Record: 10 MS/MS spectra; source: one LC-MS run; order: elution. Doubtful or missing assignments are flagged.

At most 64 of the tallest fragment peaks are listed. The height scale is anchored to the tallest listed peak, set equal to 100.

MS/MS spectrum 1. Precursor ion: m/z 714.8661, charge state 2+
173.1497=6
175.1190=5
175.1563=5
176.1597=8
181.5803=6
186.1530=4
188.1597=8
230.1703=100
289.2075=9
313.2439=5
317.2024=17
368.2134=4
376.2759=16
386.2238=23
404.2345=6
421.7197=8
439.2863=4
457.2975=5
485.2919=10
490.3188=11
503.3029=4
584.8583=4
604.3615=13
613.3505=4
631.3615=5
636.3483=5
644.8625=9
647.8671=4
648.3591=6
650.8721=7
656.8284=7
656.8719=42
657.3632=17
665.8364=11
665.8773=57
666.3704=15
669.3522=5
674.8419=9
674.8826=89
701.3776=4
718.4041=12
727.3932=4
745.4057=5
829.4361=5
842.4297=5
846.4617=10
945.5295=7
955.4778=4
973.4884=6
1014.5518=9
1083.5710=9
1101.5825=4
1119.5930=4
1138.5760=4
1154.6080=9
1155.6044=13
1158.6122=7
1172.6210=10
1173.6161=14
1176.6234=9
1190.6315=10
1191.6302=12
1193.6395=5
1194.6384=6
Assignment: [+229.1629]-SS[+79.9663]VQNNNK[+229.1629] - 0.99
Share of listed intensity explained: 41%
Source protein: RAVE complex protein Rav1 C-terminal domain-containing protein (PF3D7_0804500, A0A143ZZV5)
Residues the ladder does not order: none
Assigned peaks:
  230.1703 cleaved tag
  289.2075 a1
  317.2024 b1
  376.2759 y1
  386.2238 b2-H3PO4
  485.2919 b3-H3PO4
  490.3188 y2
  604.3615 y3
  613.3505 b4-H3PO4
  665.8773 precursor-H3PO4++
  701.3776 y4-NH3
  718.4041 y4
  727.3932 b5-H3PO4
  829.4361 y5-NH3
  846.4617 y5
  945.5295 y6
  955.4778 b7-H3PO4
  1014.5518 y7-H3PO4

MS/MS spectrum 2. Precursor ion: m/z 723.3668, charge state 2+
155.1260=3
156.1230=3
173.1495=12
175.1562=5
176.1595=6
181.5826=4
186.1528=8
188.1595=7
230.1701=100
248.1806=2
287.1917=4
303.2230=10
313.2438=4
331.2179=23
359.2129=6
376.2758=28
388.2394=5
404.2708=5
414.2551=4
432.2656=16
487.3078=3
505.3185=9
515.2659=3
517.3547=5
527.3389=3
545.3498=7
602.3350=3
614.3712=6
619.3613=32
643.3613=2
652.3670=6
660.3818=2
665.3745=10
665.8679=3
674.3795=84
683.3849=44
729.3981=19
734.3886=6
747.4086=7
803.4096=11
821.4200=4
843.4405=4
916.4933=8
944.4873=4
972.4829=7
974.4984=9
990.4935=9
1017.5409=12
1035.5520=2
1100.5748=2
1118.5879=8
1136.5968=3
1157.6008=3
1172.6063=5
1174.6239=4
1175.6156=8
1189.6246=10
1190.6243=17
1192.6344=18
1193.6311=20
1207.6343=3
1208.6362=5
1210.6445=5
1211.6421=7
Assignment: [+229.1629]-TTLS[+79.9663]DNEK[+229.1629] - 0.99
Share of listed intensity explained: 58%
Source protein: J domain-containing protein (PF3D7_1142100, Q8IHU4)
Residues the ladder does not order: none
Assigned peaks:
  230.1701 cleaved tag
  303.2230 a1
  331.2179 b1
  376.2758 y1
  404.2708 a2
  414.2551 b2-H2O
  432.2656 b2
  487.3078 y2-H2O
  505.3185 y2
  517.3547 a3
  527.3389 b3-H2O
  545.3498 b3
  602.3350 y3-NH3
  614.3712 b4-H3PO4
  619.3613 y3
  674.3795 precursor-H3PO4++
  729.3981 b5-H3PO4
  734.3886 y4
  803.4096 y5-H3PO4
  843.4405 b6-H3PO4
  916.4933 y6-H3PO4
  972.4829 b7-H3PO4
  1017.5409 y7-H3PO4

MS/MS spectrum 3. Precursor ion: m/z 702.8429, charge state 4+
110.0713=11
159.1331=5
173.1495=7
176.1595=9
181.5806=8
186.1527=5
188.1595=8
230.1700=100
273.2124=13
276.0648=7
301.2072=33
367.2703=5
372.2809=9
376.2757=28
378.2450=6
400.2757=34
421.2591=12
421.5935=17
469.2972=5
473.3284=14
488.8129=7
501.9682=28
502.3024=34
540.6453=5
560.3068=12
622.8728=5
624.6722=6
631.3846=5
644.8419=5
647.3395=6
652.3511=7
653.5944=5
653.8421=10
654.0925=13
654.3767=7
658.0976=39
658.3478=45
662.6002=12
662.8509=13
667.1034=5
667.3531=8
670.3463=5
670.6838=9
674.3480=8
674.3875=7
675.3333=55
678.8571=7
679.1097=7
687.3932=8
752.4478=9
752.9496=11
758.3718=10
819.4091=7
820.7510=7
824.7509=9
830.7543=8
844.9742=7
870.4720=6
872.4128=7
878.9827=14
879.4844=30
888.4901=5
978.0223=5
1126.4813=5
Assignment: [+229.1629]-AVC[+57.0215]DM[+15.9949]NS[+79.9663]SDIEERNEK[+229.1629]K[+229.1629] - 0.55; else [+229.1629]-AVC[+57.0215]DM[+15.9949]NSS[+79.9663]DIEERNEK[+229.1629]K[+229.1629] - 0.40
Source protein: CCR4-NOT transcription complex subunit 4, putative (PF3D7_1235300, Q8I569)
Assigned peaks (best match):
  230.1700 cleaved tag
  273.2124 a1
  301.2072 b1
  367.2703 y2++
  372.2809 a2
  376.2757 y1
  378.2450 y5+++
  400.2757 b2
  421.2591 y6+++
  421.5935 y6+++ 13C
  488.8129 y4++
  501.9682 y8+++
  502.3024 y8+++ 13C
  560.3068 b3
  622.8728 y6-NH3++
  631.3846 y6++
  647.3395 a4
  675.3333 b4
  687.3932 y7-NH3++
  752.4478 y8++
  752.9496 y8++ 13C
  758.3718 b5-CH4SO
  872.4128 b6-CH4SO

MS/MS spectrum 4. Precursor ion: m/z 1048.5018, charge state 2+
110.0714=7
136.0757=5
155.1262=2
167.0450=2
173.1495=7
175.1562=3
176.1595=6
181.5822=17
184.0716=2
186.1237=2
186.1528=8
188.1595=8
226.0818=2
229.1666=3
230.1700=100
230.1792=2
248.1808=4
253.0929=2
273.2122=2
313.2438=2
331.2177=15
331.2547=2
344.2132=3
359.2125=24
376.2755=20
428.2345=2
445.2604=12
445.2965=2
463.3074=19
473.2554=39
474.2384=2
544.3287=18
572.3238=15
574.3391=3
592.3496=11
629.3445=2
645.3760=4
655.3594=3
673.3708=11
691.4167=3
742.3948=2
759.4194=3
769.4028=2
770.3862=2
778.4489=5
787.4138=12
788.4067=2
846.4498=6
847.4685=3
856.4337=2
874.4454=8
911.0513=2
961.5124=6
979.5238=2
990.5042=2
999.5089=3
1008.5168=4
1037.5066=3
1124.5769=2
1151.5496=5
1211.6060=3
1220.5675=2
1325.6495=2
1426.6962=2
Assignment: [+229.1629]-ENVTNSYNS[+79.9663]SVESK[+229.1629] - 0.98
Share of listed intensity explained: 78%
Source protein: Uncharacterized protein (PF3D7_1364400, A0A5K1K8L4)
Residues the ladder does not order: none
Assigned peaks:
  136.0757 Imm-Y
  230.1700 cleaved tag
  331.2177 a1
  359.2125 b1
  376.2755 y1
  445.2604 a2
  445.2965 y2-H2O
  463.3074 y2
  473.2554 b2
  544.3287 a3
  572.3238 b3
  574.3391 y3-H2O
  592.3496 y3
  645.3760 a4
  655.3594 b4-H2O
  673.3708 b4
  691.4167 y4
  759.4194 a5
  769.4028 b5-H2O
  770.3862 b5-NH3
  778.4489 y5
  787.4138 b5
  846.4498 a6
  847.4685 y6-H3PO4
  856.4337 b6-H2O
  874.4454 b6
  961.5124 y7-H3PO4
  999.5089 precursor-H3PO4++
  1037.5066 b7
  1124.5769 y8-H3PO4
  1151.5496 b8
  1211.6060 y9-H3PO4
  1220.5675 b9-H3PO4
  1325.6495 y10-H3PO4
  1426.6962 y11-H3PO4

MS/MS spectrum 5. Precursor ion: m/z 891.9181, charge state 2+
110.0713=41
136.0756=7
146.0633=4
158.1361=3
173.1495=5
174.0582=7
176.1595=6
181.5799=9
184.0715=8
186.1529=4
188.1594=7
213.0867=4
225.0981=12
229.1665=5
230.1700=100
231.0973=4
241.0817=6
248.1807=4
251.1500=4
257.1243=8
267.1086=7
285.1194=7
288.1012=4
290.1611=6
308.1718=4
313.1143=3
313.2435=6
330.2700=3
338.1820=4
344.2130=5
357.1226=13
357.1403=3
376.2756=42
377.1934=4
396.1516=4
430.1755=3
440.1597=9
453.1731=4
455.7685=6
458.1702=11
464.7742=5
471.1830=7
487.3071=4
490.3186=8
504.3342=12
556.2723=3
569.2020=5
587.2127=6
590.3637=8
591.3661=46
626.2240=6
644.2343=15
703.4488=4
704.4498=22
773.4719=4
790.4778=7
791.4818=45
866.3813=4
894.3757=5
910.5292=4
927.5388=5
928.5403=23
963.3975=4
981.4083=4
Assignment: [+42.0106]-MNS[+79.9663]TEGIHSISQK[+229.1629] - 0.70; else [+42.0106]-MNST[+79.9663]EGIHSISQK[+229.1629] - 0.25
Source protein: Structural maintenance of chromosomes protein 6, putative (PF3D7_0525200, Q8I3L3)
Assigned peaks (best match):
  110.0713 Imm-H
  146.0633 a1
  174.0582 b1
  213.0867 int(TE-H2O)
  225.0981 int(HS)
  230.1700 cleaved tag
  231.0973 int(TE)
  251.1500 int(IH)
  288.1012 b2
  308.1718 int(GIH)
  338.1820 int(IHS)
  357.1226 b3-H3PO4
  376.2756 y1
  455.7685 y6-H2O++
  458.1702 b4-H3PO4
  464.7742 y6++
  487.3071 y2-NH3
  504.3342 y2
  587.2127 b5-H3PO4
  591.3661 y3
  644.2343 b6-H3PO4
  704.4498 y4
  773.4719 y5-H2O
  791.4818 y5
  894.3757 b8-H3PO4
  910.5292 y6-H2O
  928.5403 y6
  981.4083 b9-H3PO4

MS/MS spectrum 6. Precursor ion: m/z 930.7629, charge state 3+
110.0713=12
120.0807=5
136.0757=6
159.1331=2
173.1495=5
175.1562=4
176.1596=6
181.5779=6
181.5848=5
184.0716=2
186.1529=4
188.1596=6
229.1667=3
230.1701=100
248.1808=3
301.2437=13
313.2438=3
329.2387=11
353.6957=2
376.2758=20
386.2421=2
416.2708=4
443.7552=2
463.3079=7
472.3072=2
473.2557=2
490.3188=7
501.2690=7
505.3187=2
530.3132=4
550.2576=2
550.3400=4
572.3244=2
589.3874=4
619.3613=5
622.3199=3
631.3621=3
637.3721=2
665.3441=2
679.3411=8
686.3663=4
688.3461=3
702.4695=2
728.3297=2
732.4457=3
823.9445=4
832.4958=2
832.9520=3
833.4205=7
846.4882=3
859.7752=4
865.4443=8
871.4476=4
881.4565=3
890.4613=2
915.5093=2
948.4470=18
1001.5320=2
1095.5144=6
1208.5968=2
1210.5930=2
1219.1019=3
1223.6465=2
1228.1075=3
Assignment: [+229.1629]-VSNTSDDFLSRNNS[+79.9663]NIS[+79.9663]SSK[+229.1629] - 0.50; else [+229.1629]-VSNTSDDFLS[+79.9663]RNNSNIS[+79.9663]SSK[+229.1629] - 0.30; else [+229.1629]-VSNTSDDFLS[+79.9663]RNNS[+79.9663]NISSSK[+229.1629] - 0.15
Source protein: Uncharacterized protein (PF3D7_0214800, O96228)
Assigned peaks (best match):
  120.0807 Imm-F
  230.1701 cleaved tag
  301.2437 a1
  329.2387 b1
  376.2758 y1
  416.2708 b2
  463.3079 y2
  530.3132 b3
  550.3400 y3
  619.3613 y4-H3PO4
  631.3621 b4
  732.4457 y5-H3PO4
  833.4205 b6
  846.4882 y6-H3PO4
  948.4470 b7
  1095.5144 b8
  1208.5968 b9

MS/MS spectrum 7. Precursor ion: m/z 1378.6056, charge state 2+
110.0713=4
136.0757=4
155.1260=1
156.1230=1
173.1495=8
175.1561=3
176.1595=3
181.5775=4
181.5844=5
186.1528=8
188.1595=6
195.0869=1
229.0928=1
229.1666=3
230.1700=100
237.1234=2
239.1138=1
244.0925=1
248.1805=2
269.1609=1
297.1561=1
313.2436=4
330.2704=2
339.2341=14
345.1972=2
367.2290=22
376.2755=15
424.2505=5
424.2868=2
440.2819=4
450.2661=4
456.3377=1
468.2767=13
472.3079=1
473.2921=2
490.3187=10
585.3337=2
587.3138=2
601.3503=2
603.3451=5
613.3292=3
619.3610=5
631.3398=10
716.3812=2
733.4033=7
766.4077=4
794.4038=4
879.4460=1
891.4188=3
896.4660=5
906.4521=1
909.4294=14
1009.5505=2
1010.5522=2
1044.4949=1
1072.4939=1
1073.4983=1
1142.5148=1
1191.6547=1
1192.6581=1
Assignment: [+229.1629]-HTYYDYS[+79.9663]NNS[+79.9663]LLYNENK[+229.1629] - 0.95
Share of listed intensity explained: 78%
Source protein: Putative E3 ubiquitin-protein ligase protein PFF1365c (PFF1365c, C6KTB7)
Residues the ladder does not order: S7-L11
Assigned peaks:
  110.0713 Imm-H
  136.0757 Imm-Y
  229.0928 int(NN)
  230.1700 cleaved tag
  244.0925 int(NE)
  339.2341 a1
  367.2290 b1
  376.2755 y1
  440.2819 a2
  450.2661 b2-H2O
  468.2767 b2
  472.3079 y2-H2O
  473.2921 y2-NH3
  490.3187 y2
  601.3503 y3-H2O
  603.3451 a3
  613.3292 b3-H2O
  619.3610 y3
  631.3398 b3
  716.3812 y4-NH3
  733.4033 y4
  766.4077 a4
  794.4038 b4
  879.4460 y5-NH3
  891.4188 b5-H2O
  896.4660 y5
  909.4294 b5
  1009.5505 y6
  1010.5522 y6 13C
  1044.4949 a6
  1072.4939 b6
  1191.6547 y8-H3PO4
  1192.6581 y8-H3PO4 13C

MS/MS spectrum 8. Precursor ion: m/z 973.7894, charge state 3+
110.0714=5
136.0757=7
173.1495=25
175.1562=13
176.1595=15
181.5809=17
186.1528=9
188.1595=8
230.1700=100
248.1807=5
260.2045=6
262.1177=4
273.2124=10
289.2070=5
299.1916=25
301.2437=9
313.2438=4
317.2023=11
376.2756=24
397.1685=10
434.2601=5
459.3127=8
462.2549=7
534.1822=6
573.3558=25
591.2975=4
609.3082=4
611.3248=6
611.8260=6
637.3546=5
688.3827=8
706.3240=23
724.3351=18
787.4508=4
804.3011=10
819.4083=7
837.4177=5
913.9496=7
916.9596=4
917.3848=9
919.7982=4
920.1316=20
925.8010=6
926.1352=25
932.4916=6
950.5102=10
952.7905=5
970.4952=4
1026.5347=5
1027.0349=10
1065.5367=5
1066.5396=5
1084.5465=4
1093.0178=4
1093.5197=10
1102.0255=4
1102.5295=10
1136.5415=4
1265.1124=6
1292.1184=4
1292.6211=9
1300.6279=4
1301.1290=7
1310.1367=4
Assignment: [+229.1629]-S[+79.9663]YEDILTC[+57.0215]TIERDYVDNM[+15.9949]K[+229.1629] - 0.85; else anything else - 0.15
Share of listed intensity explained: 45%
Source protein: Uncharacterized protein (PF3D7_0504800, C0H4C4)
Residues the ladder does not order: Y2-D4, L6-D16, N17-M18
Assigned peaks:
  136.0757 Imm-Y
  230.1700 cleaved tag
  376.2756 y1
  397.1685 b1
  459.3127 y2-CH4SO
  462.2549 b2-H3PO4
  573.3558 y3-CH4SO
  591.2975 b3-H3PO4
  637.3546 y3
  688.3827 y4-CH4SO
  706.3240 b4-H3PO4
  787.4508 y5-CH4SO
  804.3011 b4
  819.4083 b5-H3PO4
  917.3848 b5
  932.4916 b6-H3PO4
  950.5102 y6-CH4SO
  1065.5367 y7-CH4SO
  1066.5396 y7-CH4SO 13C
  1093.0178 b16-H3PO4++
  1093.5197 b16-H3PO4++ 13C

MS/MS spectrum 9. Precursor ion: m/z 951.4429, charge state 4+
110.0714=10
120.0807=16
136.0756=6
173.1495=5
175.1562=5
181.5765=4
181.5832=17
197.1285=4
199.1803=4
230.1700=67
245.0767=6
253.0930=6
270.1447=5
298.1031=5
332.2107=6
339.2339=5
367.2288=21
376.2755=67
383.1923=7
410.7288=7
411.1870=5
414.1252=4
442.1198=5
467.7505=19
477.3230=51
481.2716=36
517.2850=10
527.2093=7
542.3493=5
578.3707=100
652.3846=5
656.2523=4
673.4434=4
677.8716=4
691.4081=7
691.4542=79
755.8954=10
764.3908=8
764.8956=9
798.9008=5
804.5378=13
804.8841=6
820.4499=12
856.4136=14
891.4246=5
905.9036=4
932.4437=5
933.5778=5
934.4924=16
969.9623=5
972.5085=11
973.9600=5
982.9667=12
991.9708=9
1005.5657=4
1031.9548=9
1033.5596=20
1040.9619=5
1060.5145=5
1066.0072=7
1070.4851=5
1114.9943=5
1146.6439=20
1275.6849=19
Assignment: [+229.1629]-HNPLENVIEHDS[+79.9663]DS[+79.9663]TTFLSNDDEIITTK[+229.1629] - 0.40; else [+229.1629]-HNPLENVIEHDS[+79.9663]DSTT[+79.9663]FLSNDDEIITTK[+229.1629] - 0.25; else [+229.1629]-HNPLENVIEHDS[+79.9663]DST[+79.9663]TFLSNDDEIITTK[+229.1629] - 0.25; else [+229.1629]-HNPLENVIEHDS[+79.9663]DSTTFLS[+79.9663]NDDEIITTK[+229.1629] - 0.05
Source protein: tRNA (guanine(26)-N(2))-dimethyltransferase (PF3D7_1319300, Q8IEC3)
Assigned peaks (best match):
  110.0714 Imm-H
  120.0807 Imm-F
  230.1700 cleaved tag
  245.0767 int(DE)
  253.0930 int(HD)
  339.2339 a1
  367.2288 b1
  376.2755 y1
  410.7288 b5++
  467.7505 b6++
  477.3230 y2
  481.2716 b2
  517.2850 b7++
  578.3707 y3
  673.4434 y4-H2O
  691.4081 b4
  691.4542 y4
  764.3908 b11++
  764.8956 b11++ 13C
  798.9008 b12-H3PO4++
  804.5378 y5
  820.4499 b5
  856.4136 b13-H3PO4++
  933.5778 y6
  934.4924 b6
  1005.5657 a7
  1033.5596 b7
  1040.9619 b16-H3PO4++
  1146.6439 b8
  1275.6849 b9

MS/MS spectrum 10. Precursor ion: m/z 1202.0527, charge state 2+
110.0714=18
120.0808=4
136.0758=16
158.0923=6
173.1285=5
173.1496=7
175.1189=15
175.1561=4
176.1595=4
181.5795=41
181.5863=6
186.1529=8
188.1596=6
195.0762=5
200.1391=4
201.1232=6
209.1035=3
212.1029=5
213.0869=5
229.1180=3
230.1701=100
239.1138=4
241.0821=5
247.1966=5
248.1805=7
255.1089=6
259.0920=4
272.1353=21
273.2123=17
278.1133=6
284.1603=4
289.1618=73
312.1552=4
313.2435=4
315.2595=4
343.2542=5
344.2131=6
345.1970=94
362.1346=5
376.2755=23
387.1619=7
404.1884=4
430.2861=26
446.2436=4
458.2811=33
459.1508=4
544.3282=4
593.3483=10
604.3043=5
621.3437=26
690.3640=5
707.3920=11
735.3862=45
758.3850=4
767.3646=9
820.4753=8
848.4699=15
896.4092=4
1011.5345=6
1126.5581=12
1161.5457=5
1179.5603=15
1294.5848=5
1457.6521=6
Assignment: [+229.1629]-DIYNIYDTLS[+79.9663]EYSIDNR - 0.50; else [+229.1629]-DIYNIYDT[+79.9663]LSEYSIDNR - 0.45
Source protein: Uncharacterized protein (PF3D7_1122500, Q8IIE1)
Assigned peaks (best match):
  136.0758 Imm-Y
  158.0923 y1-NH3
  173.1285 int(SI-CO)
  175.1189 y1
  201.1232 int(SI)
  229.1180 int(ID)
  230.1701 cleaved tag
  272.1353 y2-NH3
  278.1133 int(YN)
  289.1618 y2
  345.1970 b1
  387.1619 y3-NH3
  404.1884 y3
  430.2861 a2
  458.2811 b2
  593.3483 a3
  604.3043 y5
  621.3437 b3
  707.3920 a4
  735.3862 b4
  767.3646 y6
  820.4753 a5
  848.4699 b5
  896.4092 y7
  1011.5345 b6
  1126.5581 b7
  1179.5603 y10-H3PO4
  1294.5848 y11-H3PO4
  1457.6521 y12-H3PO4

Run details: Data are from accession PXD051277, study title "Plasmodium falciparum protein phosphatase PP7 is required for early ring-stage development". The specimen is from Plasmodium falciparum 3D7. Sample conditions: strain: 3D7 DiCre PP7-HA:loxP; material: schizonts (saponin-lysed parasite pellet); medium: RPMI 1640 with Albumax II in human erythrocytes; extract: SMOAC phosphopeptide enrichment, basic reversed-phase fractionation; tmt channels: vehicle (DMSO) vs rapamycin-induced PP7 disruption, 5 each; fraction: fraction 4. Protease for the digest: trypsin. Fragmentation was carried out by HCD, with Orbitrap Eclipse as the instrument.